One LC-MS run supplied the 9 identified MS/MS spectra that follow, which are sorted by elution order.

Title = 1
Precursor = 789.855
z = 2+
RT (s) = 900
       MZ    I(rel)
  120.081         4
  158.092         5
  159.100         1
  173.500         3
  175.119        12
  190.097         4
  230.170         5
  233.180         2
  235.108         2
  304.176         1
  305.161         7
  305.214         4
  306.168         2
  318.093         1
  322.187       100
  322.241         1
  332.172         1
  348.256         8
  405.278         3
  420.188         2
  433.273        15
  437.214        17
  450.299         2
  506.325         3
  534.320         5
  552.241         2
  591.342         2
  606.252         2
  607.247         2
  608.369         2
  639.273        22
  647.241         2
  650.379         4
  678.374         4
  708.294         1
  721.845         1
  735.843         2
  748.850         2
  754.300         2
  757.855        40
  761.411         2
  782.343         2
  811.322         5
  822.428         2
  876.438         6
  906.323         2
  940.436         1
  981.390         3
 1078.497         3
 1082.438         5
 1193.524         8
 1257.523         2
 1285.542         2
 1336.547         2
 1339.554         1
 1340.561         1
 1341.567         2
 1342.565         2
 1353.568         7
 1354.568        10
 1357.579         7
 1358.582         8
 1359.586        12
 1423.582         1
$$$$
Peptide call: (tmtpro)-QTGSM(ox)DSDDFR - secure, 99%
Intensity explained: 72%; Backbone bonds with an ion: 10 of 10; Species: Rattus norvegicus
Annotation: [(175.12, "y1"), (322.19, "y2"), (437.21, "y3"), (552.24, "y4"), (639.27, "y5"), (754.30, "y6"), (433.27, "b1"), (534.32, "b2"), (591.34, "b3"), (678.37, "b4"), (940.44, "b6"), (1257.52, "b9"), (158.09, "y1-NH3"), (304.18, "y2-H2O"), (305.16, "y2-NH3"), (420.19, "y3-NH3"), (981.39, "y9-CH4SO"), (1082.44, "y10-CH4SO"), (761.41, "b5-CH4SO"), (876.44, "b6-CH4SO"), (1078.50, "b8-CH4SO"), (1193.52, "b9-CH4SO"), (405.28, "a1"), (506.33, "a2"), (650.38, "a4"), (757.86, "p-CH4SO²⁺"), (318.09, "DSD internal"), (120.08, "Imm-F"), (305.21, "whole tag")]

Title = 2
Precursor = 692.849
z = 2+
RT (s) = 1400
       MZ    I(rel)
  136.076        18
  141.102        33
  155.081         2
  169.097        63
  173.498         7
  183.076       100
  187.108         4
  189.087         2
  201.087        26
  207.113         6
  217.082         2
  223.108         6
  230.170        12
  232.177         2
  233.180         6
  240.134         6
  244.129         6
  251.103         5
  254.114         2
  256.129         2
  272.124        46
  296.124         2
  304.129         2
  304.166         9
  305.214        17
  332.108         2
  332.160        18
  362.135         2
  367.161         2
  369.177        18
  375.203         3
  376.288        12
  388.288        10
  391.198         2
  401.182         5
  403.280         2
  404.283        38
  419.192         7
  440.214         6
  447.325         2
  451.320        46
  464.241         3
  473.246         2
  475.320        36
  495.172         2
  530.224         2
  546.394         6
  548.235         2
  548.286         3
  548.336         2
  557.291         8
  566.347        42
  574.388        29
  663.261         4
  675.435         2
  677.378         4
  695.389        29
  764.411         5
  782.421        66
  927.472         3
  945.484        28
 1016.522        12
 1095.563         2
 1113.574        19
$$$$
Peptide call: (ac)-SAAPAYSEDK(tmtpro) - secure, 99%
Intensity explained: 76%; Backbone bonds with an ion: 8 of 9
Annotation: [(451.32, "y1"), (566.35, "y2"), (695.39, "y3"), (782.42, "y4"), (945.48, "y5"), (473.25, "y5²⁺"), (1016.52, "y6"), (1113.57, "y7"), (557.29, "y7²⁺"), (201.09, "b2"), (272.12, "b3"), (369.18, "b4"), (440.21, "b5"), (548.34, "y2-H2O"), (677.38, "y3-H2O"), (764.41, "y4-H2O"), (927.47, "y5-H2O"), (464.24, "y5-H2O²⁺"), (1095.56, "y7-H2O"), (548.29, "y7-H2O²⁺"), (183.08, "b2-H2O"), (254.11, "b3-H2O"), (244.13, "a3"), (141.10, "AP-CO internal"), (169.10, "AP internal"), (189.09, "SE-CO internal"), (217.08, "SE internal"), (223.11, "YS-CO internal"), (240.13, "AAP internal"), (251.10, "YS internal"), (332.11, "SED internal"), (332.16, "PAY internal"), (419.19, "PAYS internal"), (495.17, "YSED internal"), (548.24, "PAYSE internal"), (663.26, "PAYSED internal"), (136.08, "Imm-Y"), (305.21, "whole tag")]

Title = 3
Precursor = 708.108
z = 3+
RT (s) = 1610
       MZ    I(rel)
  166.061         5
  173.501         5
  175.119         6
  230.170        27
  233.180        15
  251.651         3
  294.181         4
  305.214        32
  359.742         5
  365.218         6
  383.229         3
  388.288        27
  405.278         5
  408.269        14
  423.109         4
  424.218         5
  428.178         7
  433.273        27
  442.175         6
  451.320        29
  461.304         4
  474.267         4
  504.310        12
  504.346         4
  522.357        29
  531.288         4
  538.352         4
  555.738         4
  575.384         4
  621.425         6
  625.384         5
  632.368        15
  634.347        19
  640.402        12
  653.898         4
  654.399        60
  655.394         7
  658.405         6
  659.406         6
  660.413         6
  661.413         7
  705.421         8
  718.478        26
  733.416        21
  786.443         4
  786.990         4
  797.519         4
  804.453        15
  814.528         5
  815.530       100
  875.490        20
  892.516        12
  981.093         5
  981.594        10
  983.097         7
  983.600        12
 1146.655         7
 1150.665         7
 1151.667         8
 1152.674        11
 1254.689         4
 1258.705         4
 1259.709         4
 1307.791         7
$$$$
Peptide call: (tmtpro)-QAQTAAK(tmtpro)PPVAK(tmtpro) - secure, 99%
Intensity explained: 59%; Backbone bonds with an ion: 11 of 11; Species: Rattus norvegicus
Annotation: [(451.32, "y1"), (522.36, "y2"), (621.43, "y3"), (718.48, "y4"), (359.74, "y4²⁺"), (815.53, "y5"), (408.27, "y5²⁺"), (433.27, "b1"), (504.31, "b2"), (632.37, "b3"), (733.42, "b4"), (804.45, "b5"), (875.49, "b6"), (1307.79, "b7"), (654.40, "b7²⁺"), (504.35, "y2-H2O"), (786.44, "b5-H2O"), (405.28, "a1"), (705.42, "a4"), (294.18, "PPV internal"), (365.22, "PPVA internal"), (575.38, "AAK(tmtpro) internal"), (305.21, "whole tag")]

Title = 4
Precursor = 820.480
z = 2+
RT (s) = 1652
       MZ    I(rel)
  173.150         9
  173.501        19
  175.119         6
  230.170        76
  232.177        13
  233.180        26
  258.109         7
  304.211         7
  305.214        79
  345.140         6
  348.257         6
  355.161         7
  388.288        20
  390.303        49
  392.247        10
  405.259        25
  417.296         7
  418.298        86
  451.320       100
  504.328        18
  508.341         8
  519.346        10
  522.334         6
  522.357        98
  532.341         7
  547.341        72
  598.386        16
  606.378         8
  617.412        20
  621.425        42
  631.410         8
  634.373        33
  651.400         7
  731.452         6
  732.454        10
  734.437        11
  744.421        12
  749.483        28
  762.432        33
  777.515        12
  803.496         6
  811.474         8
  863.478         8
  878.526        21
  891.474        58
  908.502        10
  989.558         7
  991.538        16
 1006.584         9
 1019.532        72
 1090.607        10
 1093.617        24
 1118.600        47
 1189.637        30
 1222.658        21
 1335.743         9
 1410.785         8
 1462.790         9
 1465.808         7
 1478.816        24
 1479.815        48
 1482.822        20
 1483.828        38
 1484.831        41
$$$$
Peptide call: (tmtpro)-IESQEQVAK(tmtpro) - secure, 99%
Intensity explained: 64%; Backbone bonds with an ion: 8 of 8; Species: Rattus norvegicus
Annotation: [(451.32, "y1"), (522.36, "y2"), (621.43, "y3"), (749.48, "y4"), (878.53, "y5"), (1006.58, "y6"), (1093.62, "y7"), (1222.66, "y8"), (418.30, "b1"), (547.34, "b2"), (634.37, "b3"), (762.43, "b4"), (891.47, "b5"), (1019.53, "b6"), (1118.60, "b7"), (1189.64, "b8"), (732.45, "y4-NH3"), (989.56, "y6-NH3"), (744.42, "b4-H2O"), (390.30, "a1"), (519.35, "a2"), (606.38, "a3"), (734.44, "a4"), (863.48, "a5"), (991.54, "a6"), (1090.61, "a7"), (811.47, "p-H2O²⁺"), (258.11, "QE internal"), (345.14, "ESQ internal"), (305.21, "whole tag")]

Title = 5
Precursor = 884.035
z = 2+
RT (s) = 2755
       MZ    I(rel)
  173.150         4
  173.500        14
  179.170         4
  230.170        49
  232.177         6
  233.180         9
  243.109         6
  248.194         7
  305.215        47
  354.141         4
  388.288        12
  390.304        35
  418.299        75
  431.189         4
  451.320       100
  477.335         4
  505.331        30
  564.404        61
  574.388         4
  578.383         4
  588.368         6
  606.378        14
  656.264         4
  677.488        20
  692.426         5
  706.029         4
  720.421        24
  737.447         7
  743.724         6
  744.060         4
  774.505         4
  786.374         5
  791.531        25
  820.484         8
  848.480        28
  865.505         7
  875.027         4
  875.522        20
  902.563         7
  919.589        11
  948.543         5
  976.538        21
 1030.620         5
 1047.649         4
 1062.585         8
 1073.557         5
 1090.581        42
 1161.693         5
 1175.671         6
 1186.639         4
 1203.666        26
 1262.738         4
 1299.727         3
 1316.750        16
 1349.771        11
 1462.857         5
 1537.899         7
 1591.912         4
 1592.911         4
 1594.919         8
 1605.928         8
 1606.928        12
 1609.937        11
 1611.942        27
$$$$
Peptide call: (tmtpro)-LSTNQQNILK(tmtpro) - secure, 99%
Intensity explained: 75%; Backbone bonds with an ion: 9 of 9; Species: Rattus norvegicus
Annotation: [(451.32, "y1"), (564.40, "y2"), (677.49, "y3"), (791.53, "y4"), (919.59, "y5"), (1047.65, "y6"), (1161.69, "y7"), (1262.74, "y8"), (1349.77, "y9"), (418.30, "b1"), (505.33, "b2"), (606.38, "b3"), (720.42, "b4"), (848.48, "b5"), (976.54, "b6"), (1090.58, "b7"), (1203.67, "b8"), (1316.75, "b9"), (774.51, "y4-NH3"), (902.56, "y5-NH3"), (1030.62, "y6-NH3"), (588.37, "b3-H2O"), (1073.56, "b7-NH3"), (1186.64, "b8-NH3"), (1299.73, "b9-NH3"), (390.30, "a1"), (477.34, "a2"), (578.38, "a3"), (692.43, "a4"), (820.48, "a5"), (948.54, "a6"), (1062.59, "a7"), (1175.67, "a8"), (875.03, "p-H2O²⁺"), (875.52, "p-NH3²⁺"), (243.11, "NQ internal"), (431.19, "STNQ internal"), (305.22, "whole tag")]

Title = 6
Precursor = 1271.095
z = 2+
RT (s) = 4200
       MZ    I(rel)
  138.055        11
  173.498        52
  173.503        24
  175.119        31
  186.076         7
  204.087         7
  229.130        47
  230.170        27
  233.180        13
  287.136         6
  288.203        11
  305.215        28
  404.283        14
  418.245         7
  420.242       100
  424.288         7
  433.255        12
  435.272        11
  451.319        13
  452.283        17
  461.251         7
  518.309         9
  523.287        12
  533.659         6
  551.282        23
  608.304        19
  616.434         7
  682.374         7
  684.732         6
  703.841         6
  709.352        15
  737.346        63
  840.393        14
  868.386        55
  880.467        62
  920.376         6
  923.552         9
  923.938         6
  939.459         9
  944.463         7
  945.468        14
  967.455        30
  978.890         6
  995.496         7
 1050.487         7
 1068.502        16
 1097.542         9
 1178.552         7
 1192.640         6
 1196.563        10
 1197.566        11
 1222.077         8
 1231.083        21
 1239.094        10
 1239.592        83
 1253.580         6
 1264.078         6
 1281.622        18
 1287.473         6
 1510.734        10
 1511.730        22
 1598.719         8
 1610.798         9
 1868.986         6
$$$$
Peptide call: (tmtpro)-DMGEMVTQGQTDAQYM(ox)FLR - secure, 99%
Intensity explained: 54%; Backbone bonds with an ion: 13 of 18; Species: Rattus norvegicus
Annotation: [(175.12, "y1"), (288.20, "y2"), (435.27, "y3"), (944.46, "y7"), (420.24, "b1"), (551.28, "b2"), (608.30, "b3"), (737.35, "b4"), (868.39, "b5"), (967.46, "b6"), (1068.50, "b7"), (1196.56, "b8"), (1253.58, "b9"), (418.25, "y3-NH3"), (518.31, "y4-CH4SO"), (880.47, "y7-CH4SO"), (995.50, "y8-CH4SO"), (1281.62, "y11-CH4SO"), (1510.73, "y13-CH4SO"), (1050.49, "b7-H2O"), (1178.55, "b8-H2O"), (523.29, "a2"), (709.35, "a4"), (840.39, "a5"), (939.46, "a6"), (1239.09, "p-CH4SO²⁺"), (287.14, "TQG internal"), (305.22, "whole tag"), (1197.57, "b8 13C")]

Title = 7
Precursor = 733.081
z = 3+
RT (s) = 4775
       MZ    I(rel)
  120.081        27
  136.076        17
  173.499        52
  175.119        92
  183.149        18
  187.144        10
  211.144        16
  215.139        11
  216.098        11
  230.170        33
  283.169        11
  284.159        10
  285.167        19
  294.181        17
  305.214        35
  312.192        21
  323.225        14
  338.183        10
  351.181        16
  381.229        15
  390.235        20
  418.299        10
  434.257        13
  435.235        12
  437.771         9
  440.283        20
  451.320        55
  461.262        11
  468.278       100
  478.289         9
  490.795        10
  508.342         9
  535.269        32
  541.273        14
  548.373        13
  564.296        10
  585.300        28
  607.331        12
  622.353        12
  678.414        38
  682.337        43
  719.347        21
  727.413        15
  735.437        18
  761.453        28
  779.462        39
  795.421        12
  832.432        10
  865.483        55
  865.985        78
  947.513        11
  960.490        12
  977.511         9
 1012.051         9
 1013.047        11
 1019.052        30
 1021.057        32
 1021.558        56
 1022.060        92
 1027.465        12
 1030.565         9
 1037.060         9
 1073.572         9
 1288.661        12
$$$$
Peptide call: (tmtpro)-YPLTISQLQIEEFRR - secure, 99%
Intensity explained: 44%; Backbone bonds with an ion: 7 of 14; Species: Rattus norvegicus
Annotation: [(175.12, "y1"), (478.29, "y3"), (607.33, "y4"), (977.51, "y7"), (865.48, "y14²⁺"), (468.28, "b1"), (678.41, "b3"), (779.46, "b4"), (461.26, "y3-NH3"), (719.35, "y5-NH3"), (832.43, "y6-NH3"), (960.49, "y7-NH3"), (1073.57, "y8-NH3"), (1288.66, "y10-NH3"), (761.45, "b4-H2O"), (440.28, "a1"), (294.18, "PLT-H2O internal"), (312.19, "PLT internal"), (120.08, "Imm-F"), (136.08, "Imm-Y"), (305.21, "whole tag"), (865.99, "y14²⁺ 13C")]

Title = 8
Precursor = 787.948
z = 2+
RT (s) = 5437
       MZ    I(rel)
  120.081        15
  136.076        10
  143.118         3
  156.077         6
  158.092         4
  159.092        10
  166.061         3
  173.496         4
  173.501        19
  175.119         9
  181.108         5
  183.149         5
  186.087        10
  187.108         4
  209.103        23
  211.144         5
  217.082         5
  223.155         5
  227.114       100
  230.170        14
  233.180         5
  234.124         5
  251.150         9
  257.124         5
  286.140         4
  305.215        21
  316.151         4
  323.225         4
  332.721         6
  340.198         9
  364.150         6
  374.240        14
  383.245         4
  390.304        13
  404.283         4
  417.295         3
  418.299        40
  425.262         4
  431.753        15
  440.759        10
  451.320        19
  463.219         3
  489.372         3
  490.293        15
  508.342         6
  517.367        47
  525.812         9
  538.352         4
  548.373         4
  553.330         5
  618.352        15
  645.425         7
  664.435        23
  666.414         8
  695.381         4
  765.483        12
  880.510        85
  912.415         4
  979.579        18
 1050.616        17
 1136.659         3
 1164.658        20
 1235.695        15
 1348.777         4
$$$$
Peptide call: (tmtpro)-LVFTDVANAIHA - secure, 99%
Intensity explained: 66%; Backbone bonds with an ion: 10 of 11; Species: Rattus norvegicus
Annotation: [(227.11, "y2"), (340.20, "y3"), (695.38, "y7"), (418.30, "b1"), (517.37, "b2"), (664.44, "b3"), (765.48, "b4"), (880.51, "b5"), (979.58, "b6"), (1050.62, "b7"), (1164.66, "b8"), (1235.70, "b9"), (1348.78, "b10"), (209.10, "y2-H2O"), (390.30, "a1"), (489.37, "a2"), (1136.66, "a8"), (158.09, "AN-CO internal"), (186.09, "AN internal"), (217.08, "TD internal"), (223.16, "IH-CO internal"), (251.15, "IH internal"), (257.12, "ANA internal"), (286.14, "DVA internal"), (316.15, "TDV internal"), (364.15, "FTD internal"), (463.22, "VFTD internal"), (120.08, "Imm-F"), (305.22, "whole tag")]

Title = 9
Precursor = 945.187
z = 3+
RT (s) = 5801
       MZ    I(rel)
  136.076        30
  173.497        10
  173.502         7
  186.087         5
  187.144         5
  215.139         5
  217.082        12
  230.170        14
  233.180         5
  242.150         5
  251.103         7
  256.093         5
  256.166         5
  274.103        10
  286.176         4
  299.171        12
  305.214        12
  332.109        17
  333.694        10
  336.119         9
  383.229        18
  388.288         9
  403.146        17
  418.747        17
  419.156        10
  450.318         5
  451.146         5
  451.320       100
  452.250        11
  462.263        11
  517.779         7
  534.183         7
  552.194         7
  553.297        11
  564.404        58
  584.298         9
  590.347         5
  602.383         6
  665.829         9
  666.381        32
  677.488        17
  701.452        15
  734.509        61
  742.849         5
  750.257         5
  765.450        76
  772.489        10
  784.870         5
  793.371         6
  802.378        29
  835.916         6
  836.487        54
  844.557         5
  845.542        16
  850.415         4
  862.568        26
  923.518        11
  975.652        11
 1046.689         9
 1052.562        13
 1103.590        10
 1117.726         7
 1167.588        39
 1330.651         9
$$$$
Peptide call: (tmtpro)-M(ox)TLVASEDYGDTLAAIQGLLK(tmtpro) - secure, 99%
Intensity explained: 77%; Backbone bonds with an ion: 17 of 20
Annotation: [(451.32, "y1"), (564.40, "y2"), (677.49, "y3"), (734.51, "y4"), (862.57, "y5"), (975.65, "y6"), (1046.69, "y7"), (1117.73, "y8"), (452.25, "b1"), (553.30, "b2"), (666.38, "b3"), (765.45, "b4"), (836.49, "b5"), (923.52, "b6"), (1052.56, "b7"), (1167.59, "b8"), (1330.65, "b9"), (845.54, "y5-NH3"), (602.38, "b3-CH4SO"), (701.45, "b4-CH4SO"), (772.49, "b5-CH4SO"), (1103.59, "b8-CH4SO"), (186.09, "QG internal"), (187.14, "TL-CO internal"), (215.14, "TL internal"), (217.08, "SE internal"), (242.15, "IQ internal"), (256.09, "GDT-H2O internal"), (256.17, "LAA internal"), (274.10, "GDT internal"), (286.18, "TLA internal"), (299.17, "IQG internal"), (332.11, "SED internal"), (336.12, "DYG internal"), (403.15, "ASED internal"), (451.15, "DYGD internal"), (136.08, "Imm-Y"), (305.21, "whole tag")]

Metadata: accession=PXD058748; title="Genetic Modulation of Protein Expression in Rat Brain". Sample source (organism): Rattus norvegicus. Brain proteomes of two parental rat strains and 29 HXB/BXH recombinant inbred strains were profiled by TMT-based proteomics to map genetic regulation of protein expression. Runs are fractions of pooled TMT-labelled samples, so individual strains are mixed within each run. Conditions of this sample: material: whole brain. The proteins had been digested by trypsin. Instrument: Orbitrap Fusion (fragmentation by HCD).